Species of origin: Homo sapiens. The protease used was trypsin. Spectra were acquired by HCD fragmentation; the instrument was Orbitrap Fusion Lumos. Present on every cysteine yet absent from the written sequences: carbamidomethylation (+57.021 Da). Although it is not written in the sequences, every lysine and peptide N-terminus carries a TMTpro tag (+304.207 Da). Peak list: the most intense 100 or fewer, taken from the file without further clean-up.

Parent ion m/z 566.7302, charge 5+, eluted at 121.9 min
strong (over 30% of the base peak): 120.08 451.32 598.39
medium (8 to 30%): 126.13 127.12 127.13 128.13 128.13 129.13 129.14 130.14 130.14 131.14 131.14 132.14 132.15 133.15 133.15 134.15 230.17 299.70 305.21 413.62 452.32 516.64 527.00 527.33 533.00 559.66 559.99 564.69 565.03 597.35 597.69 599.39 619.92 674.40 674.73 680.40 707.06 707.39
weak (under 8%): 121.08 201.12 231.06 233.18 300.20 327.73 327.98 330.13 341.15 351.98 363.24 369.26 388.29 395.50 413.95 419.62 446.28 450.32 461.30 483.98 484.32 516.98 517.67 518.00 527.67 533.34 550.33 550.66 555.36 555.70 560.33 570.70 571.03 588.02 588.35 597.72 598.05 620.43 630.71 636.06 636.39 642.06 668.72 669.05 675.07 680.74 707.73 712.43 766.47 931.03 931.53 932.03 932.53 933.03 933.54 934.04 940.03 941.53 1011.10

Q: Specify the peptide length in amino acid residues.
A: Its length is 13 residues.

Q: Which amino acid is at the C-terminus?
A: Lysine, i.e. K.

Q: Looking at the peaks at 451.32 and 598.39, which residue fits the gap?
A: For a gap of 147.07, the match is phenylalanine (F), with residue mass 147.07.

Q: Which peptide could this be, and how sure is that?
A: KKS(ph)PNELVDDLFK
How sure: firm
Alternative assignments: none

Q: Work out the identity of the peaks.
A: y1 at 451.32 | y2 at 598.39 | y2^2 at 299.70 | y5 at 941.53 | b1^2 at 369.26 | b3^3 at 446.28 | b5^3 at 516.64 | b6^3 at 559.66 | b7^3 at 597.35 | b9^3 at 668.72 | b10^3 at 707.06 | b3-H3PO4^2 at 619.92 | b10-H3PO4^2 at 1011.10 | internal DD at 231.06 | internal VDD at 330.13 | internal PNE at 341.15 | immonium F at 120.08 | tag ion at 305.21 | tag reporter at 126.13 | tag reporter at 127.12 | tag reporter at 127.13 | tag reporter at 128.13 | tag reporter at 128.13 | tag reporter at 129.13 | tag reporter at 129.14 | tag reporter at 130.14 | tag reporter at 130.14 | tag reporter at 131.14 | tag reporter at 131.14 | tag reporter at 132.14 | tag reporter at 132.15 | tag reporter at 133.15 | tag reporter at 133.15 | tag reporter at 134.15 | immonium F isotope at 121.08 | y2^2 isotope at 300.20 | y1 isotope at 452.32 | b5^3 isotope at 516.98 | b6^3 isotope at 559.99 | b6^3 2nd isotope at 560.33 | b7^3 isotope at 597.69 | y2 isotope at 599.39 | b3-H3PO4^2 isotope at 620.43 | b9^3 isotope at 669.05 | b10^3 isotope at 707.39 | b10^3 2nd isotope at 707.73

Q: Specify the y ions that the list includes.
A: y1, y2 and y5.